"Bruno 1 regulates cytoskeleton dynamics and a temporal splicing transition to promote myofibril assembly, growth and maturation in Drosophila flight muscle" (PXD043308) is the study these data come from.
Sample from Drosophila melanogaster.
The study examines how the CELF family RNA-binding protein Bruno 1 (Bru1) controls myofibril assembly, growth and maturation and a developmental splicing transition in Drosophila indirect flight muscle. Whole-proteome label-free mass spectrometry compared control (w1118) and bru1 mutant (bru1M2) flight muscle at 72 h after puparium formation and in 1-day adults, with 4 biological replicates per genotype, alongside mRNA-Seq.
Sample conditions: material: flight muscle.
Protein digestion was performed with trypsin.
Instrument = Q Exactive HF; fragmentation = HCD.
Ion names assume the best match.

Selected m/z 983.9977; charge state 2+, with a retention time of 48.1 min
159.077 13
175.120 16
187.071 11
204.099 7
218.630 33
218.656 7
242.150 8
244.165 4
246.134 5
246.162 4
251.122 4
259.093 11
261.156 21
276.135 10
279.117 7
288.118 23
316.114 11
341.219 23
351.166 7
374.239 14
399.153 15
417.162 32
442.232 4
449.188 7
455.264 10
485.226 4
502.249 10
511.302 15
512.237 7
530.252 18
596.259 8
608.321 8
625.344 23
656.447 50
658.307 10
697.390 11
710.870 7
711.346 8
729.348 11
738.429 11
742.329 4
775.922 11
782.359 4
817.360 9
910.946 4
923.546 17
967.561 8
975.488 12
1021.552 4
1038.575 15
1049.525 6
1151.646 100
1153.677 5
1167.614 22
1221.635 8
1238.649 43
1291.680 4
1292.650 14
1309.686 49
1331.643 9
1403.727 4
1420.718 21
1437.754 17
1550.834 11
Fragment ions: {"159.077": "b_2", "187.071": "internal-GE", "242.150": "internal-LQ", "259.093": "internal-EE", "261.156": "y_2", "288.118": "b_3", "316.114": "internal-GEE", "374.239": "y_3", "399.153": "b_4-H2O", "417.162": "b_4", "442.232": "internal-ELQA", "502.249": "a_5", "511.302": "y_4", "512.237": "b_5-H2O", "530.252": "b_5", "608.321": "y_5-NH3", "625.344": "y_5", "658.307": "b_6", "710.870": "y_12-NH3++", "729.348": "b_7", "738.429": "y_6", "775.922": "y_13++", "910.946": "b_16++", "923.546": "y_7", "975.488": "parent-NH3++", "1021.552": "y_8-NH3", "1038.575": "y_8", "1167.614": "y_9", "1221.635": "y_10-NH3", "1238.649": "y_10", "1291.680": "y_11-H2O", "1292.650": "y_11-NH3", "1309.686": "y_11", "1420.718": "y_12-NH3", "1437.754": "y_12", "1550.834": "y_13"}
Proposed sequence: TGEELQAAEDK(cam)INHLNK (confidence 90%)
Modifications: carbamidomethylation on K11; Elemental formula: C82H135N25O31; Calculated monoisotopic mass: 1965.9756 Da; Neutral mass: 1965.981 Da; Order not fixed by the main ion series: T1-G2